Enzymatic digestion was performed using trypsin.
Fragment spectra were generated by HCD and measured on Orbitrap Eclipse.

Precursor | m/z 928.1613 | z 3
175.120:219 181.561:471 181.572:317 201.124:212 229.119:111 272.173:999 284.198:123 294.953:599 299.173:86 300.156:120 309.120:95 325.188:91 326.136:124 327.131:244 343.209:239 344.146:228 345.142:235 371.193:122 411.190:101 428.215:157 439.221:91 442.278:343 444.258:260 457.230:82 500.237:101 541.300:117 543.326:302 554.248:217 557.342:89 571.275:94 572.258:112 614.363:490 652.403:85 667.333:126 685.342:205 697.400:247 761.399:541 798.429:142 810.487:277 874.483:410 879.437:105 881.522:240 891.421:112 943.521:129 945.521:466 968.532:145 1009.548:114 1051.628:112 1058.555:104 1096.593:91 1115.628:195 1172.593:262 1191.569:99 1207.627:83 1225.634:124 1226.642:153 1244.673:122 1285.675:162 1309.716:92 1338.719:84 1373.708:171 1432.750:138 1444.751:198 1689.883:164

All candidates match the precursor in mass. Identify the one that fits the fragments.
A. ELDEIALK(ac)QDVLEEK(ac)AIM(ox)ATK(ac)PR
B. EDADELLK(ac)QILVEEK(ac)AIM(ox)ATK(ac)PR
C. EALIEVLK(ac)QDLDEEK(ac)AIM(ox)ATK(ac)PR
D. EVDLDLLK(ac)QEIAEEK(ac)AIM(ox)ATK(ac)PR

D

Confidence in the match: probable, 90%
Peak labels: 175.120 (y1), 201.124 (a2), 229.119 (b2), 272.173 (y2), 284.198 (int LK(ac)), 299.173 (y5-NH3(2+)), 300.156 (int EK(ac)), 326.136 (b3-H2O), 344.146 (b3), 371.193 (int QEI), 428.215 (int K(ac)QE), 439.221 (b4-H2O), 442.278 (y3), 457.230 (b4), 500.237 (int AEEK(ac)), 541.300 (int LK(ac)QE), 543.326 (y4), 554.248 (b5-H2O), 572.258 (b5), 614.363 (y5), 667.333 (b6-H2O), 685.342 (b6), 697.400 (y6-CH4SO), 761.399 (y6), 798.429 (b7), 810.487 (y7-CH4SO), 874.483 (y7), 881.522 (y8-CH4SO), 945.521 (y8), 968.532 (b8), 1051.628 (y9-CH4SO), 1096.593 (b9), 1115.628 (y9), 1207.627 (b10-H2O), 1225.634 (b10), 1226.642 (b10 13C), 1244.673 (y10), 1309.716 (y11-CH4SO), 1338.719 (b11), 1373.708 (y11), 1444.751 (y12)